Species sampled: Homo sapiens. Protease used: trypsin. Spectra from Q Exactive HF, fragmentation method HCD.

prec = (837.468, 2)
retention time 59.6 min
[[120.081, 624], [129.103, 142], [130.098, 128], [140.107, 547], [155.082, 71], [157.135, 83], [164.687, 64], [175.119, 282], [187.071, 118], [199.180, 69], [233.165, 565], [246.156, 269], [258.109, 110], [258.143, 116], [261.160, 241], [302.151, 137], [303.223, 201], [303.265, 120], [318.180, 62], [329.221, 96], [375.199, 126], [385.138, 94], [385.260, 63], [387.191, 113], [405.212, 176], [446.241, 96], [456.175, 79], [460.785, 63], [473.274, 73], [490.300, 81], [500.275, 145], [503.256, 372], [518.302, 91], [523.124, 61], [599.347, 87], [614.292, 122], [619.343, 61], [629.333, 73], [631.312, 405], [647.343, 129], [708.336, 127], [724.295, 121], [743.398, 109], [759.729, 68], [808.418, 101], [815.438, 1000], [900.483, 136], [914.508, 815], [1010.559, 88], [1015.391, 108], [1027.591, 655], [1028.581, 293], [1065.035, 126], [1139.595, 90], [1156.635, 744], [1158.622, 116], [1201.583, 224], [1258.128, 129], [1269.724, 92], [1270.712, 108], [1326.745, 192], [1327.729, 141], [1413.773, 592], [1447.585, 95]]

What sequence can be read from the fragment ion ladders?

Precursor: m/z 837.468; charge: 2+; neutral mass: 1672.921 Da.

y series, read from the C-terminus, beginning at water plus a proton (19.018):
y1 175.119: +156.101 = R
y2 246.156: +71.037 = A
y3 375.199: +129.043 = E
y4 446.241: +71.042 = A
y5 503.256: +57.015 = G
y6 631.312: +128.056 = Q
y? 815.438: +184.126 = a gap consistent with A + L/I
y? 914.508: +99.070 = V
y? 1027.591: +113.083 = L/I
y? 1156.635: +129.044 = E
y? 1269.724: +113.089 = L/I
y? 1326.745: +57.021 = G
y? 1413.773: +87.028 = S
Taking the last y ion from MH+ leaves 260.16 = a gap consistent with F + L/I

With a proton (1.007) as the starting point, the b ladder from the N-terminus reads:
b2 261.160: +260.153 = a gap consistent with F + L/I
b4 405.212: +144.052 = a gap consistent with G + S
b5 518.302: +113.090 = L/I
b6 647.343: +129.041 = E

From these steps alone: [260.153]SGLELV[184.126]QGAEAR. Each L may be isoleucine.

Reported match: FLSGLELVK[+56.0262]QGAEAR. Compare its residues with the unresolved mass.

260.153 Da is FL, whose residues add up to 260.152.
184.126 Da is K[+56.0262], whose residues add up to 184.121.
Its calculated mass is 1672.915 Da, and the precursor gives 1672.921.

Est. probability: 0.90
Matched peaks:
y1: 175.119
y2: 246.156
y3: 375.199
y4: 446.241
y5: 503.256
y6: 631.312
y7: 815.438
y8: 914.508
y9: 1027.591
y10: 1156.635
y11: 1269.724
y12: 1326.745
y13: 1413.773
b2: 261.160
b4: 405.212
b5: 518.302
b6: 647.343
y6-NH3: 614.292
y9-NH3: 1010.559
y10-NH3: 1139.595
b6-H2O: 629.333
a2: 233.165
a5: 490.300
a6: 619.343
internal-GAE: 258.109
internal-SGLE: 387.191
imm(F): 120.081